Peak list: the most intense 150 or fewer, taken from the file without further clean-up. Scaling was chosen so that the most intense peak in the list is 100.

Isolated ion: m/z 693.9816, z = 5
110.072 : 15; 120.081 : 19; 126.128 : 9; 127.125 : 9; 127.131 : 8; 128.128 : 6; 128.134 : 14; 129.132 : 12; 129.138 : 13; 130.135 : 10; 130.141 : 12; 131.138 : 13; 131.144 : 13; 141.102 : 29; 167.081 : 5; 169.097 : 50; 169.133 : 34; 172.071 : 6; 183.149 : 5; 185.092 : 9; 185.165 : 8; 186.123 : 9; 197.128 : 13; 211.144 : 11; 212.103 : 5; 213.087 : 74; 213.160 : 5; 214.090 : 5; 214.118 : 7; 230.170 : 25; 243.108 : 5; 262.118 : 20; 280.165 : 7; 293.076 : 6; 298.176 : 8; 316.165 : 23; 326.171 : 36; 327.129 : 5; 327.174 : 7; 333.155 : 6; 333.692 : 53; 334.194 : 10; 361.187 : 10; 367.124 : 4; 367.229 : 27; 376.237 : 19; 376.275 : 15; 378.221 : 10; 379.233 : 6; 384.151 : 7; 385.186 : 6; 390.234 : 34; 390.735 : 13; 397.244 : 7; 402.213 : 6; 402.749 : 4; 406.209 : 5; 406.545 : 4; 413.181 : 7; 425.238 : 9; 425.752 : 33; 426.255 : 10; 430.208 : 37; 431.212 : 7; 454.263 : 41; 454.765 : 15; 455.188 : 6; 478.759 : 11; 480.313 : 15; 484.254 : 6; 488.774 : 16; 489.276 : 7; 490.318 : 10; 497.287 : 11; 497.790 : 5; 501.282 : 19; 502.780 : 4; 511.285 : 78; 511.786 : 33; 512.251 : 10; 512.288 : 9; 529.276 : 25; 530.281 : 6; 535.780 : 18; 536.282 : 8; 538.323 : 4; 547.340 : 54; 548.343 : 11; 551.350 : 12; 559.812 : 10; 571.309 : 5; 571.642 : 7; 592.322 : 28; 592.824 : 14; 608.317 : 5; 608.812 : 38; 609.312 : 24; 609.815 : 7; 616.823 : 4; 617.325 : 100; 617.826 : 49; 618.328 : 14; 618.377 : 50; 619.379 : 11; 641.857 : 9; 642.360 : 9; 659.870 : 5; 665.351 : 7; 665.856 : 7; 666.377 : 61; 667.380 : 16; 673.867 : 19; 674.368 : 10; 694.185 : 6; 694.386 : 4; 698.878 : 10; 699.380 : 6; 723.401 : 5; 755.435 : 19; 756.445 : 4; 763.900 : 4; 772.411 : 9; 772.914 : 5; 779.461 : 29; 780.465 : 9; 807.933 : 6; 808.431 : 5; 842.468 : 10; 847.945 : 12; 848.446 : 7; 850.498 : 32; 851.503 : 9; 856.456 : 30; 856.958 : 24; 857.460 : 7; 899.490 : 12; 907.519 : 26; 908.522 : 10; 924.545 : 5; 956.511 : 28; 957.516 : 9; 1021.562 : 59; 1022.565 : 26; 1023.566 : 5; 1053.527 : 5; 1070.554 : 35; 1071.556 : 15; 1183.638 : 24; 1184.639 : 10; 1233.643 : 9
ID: (+229.16)-HIADLAGNPDLVLPVPAFNVINGGSHAGNK(+229.16) [99%]
Mods: a TMT 6/10/11-plex tag on the N-terminus and a TMT 6/10/11-plex tag on K30
Precursor mass error: -6.3 ppm
Matched intensity: 92%
Bond coverage: 27 of 29
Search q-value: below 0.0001
Source protein: Beta-enolase (ENO3, F7C959)
Stretches of unproven order: L13-V15
Ions assigned: 110.072 is imm. H, 120.081 is imm. F, 126.128 is reporter ion, 127.125 is reporter ion, 127.131 is reporter ion, 128.128 is reporter ion, 128.134 is reporter ion, 129.132 is reporter ion, 129.138 is reporter ion, 130.135 is reporter ion, 130.141 is reporter ion, 131.138 is reporter ion, 131.144 is reporter ion, 141.102 is int. PA-CO, 169.097 is int. PA, 169.133 is int. PV-CO, 172.071 is int. GN, 183.149 is int. LP-CO, 185.092 is int. PD-CO, 185.165 is int. LV-CO, 186.123 is int. NV-CO, 197.128 is int. PV, 211.144 is int. LP, 212.103 is int. NP, 213.087 is int. PD, 213.160 is int. LV, 214.090 is int. PD 13C, 214.118 is int. NV, 230.170 is cleaved tag, 243.108 is int. AGN, 262.118 is int. FN, 316.165 is int. PAF, 326.171 is int. PDL, 327.129 is int. NPD, 327.174 is int. PDL 13C, 333.155 is int. AFN, 333.692 is b4²⁺, 334.194 is b4²⁺ 13C, 361.187 is int. FNV, 367.229 is b1, 376.275 is y1, 378.221 is y5²⁺, 384.151 is int. GNPD, 390.234 is b5²⁺, 390.735 is b5²⁺ 13C, 425.238 is int. PDLV, 425.752 is b6²⁺, 426.255 is b6²⁺ 13C, 430.208 is int. PAFN, 431.212 is int. PAFN 13C, 454.263 is b7²⁺, 454.765 is b7²⁺ 13C, 478.759 is y8²⁺, 480.313 is b2, 490.318 is y2, 511.285 is b8²⁺, 511.786 is b8²⁺ 13C, 512.288 is int. PVPAF, 529.276 is int. PAFNV, 530.281 is int. PAFNV 13C, 535.780 is y9²⁺, 536.282 is y9²⁺ 13C, 538.323 is int. PDLVL, 547.340 is y3, 548.343 is y3 13C, 551.350 is b3, 559.812 is b9²⁺, 571.309 is y15³⁺, 571.642 is y15³⁺ 13C, 592.322 is y10²⁺, 592.824 is y10²⁺ 13C, 608.317 is b10-H2O²⁺, 608.812 is b10-NH3²⁺, 609.312 is b10-NH3²⁺ 13C, 609.815 is b10-NH3²⁺ 13C2, 617.325 is b10²⁺, 617.826 is b10²⁺ 13C, 618.328 is b10²⁺ 13C2, 618.377 is y4, 619.379 is y4 13C, 641.857 is y11²⁺, 642.360 is int. PAFNVI, 665.351 is b11-NH3²⁺, 665.856 is b11-NH3²⁺ 13C, 666.377 is b4, 667.380 is b4 13C, 673.867 is b11²⁺, 674.368 is b11²⁺ 13C, 698.878 is y12²⁺, 699.380 is y12²⁺ 13C, 723.401 is b12²⁺, 755.435 is y5, 756.445 is y5 13C, 763.900 is y13-NH3²⁺, 772.411 is y13²⁺, 772.914 is y13²⁺ 13C, 779.461 is b5, 780.465 is b5 13C, 807.933 is y14²⁺, 808.431 is y14²⁺ 13C, 842.468 is y6, 847.945 is y15-NH3²⁺, 848.446 is y15-NH3²⁺ 13C, 850.498 is b6, 851.503 is b6 13C, 856.456 is y15²⁺, 856.958 is y15²⁺ 13C, 857.460 is y15²⁺ 13C2, 899.490 is y7, 907.519 is b7, 908.522 is b7 13C, 956.511 is y8, 957.516 is y8 13C, 1021.562 is b8, 1022.565 is b8 13C, 1023.566 is b8 13C2, 1053.527 is y9-NH3, 1070.554 is y9, 1071.556 is y9 13C, 1183.638 is y10, 1184.639 is y10 13C, 1233.643 is b10

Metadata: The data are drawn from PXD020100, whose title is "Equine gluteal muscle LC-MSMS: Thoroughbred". The sample analysed here came from Equus caballus. The study asks which muscle proteins and pathways underlie susceptibility to recurrent exertional rhabdomyolysis in Thoroughbred racehorses. Gluteus medius biopsies from race-trained mares taken after exercise were compared between healthy controls and RER-susceptible horses (between episodes) by TMT-labelled quantitative proteomics; dantrolene-treated susceptible horses were studied by RNA-seq. The single deposited run is a merged TMT11 multiplex containing all samples. Conditions of this sample: strain: Thoroughbred; material: gluteus medius muscle; mixed groups: 5 RER-susceptible and 5 control horses in one TMT11 multiplex. Protease for the digest: trypsin. Analysis was carried out on Q Exactive HF.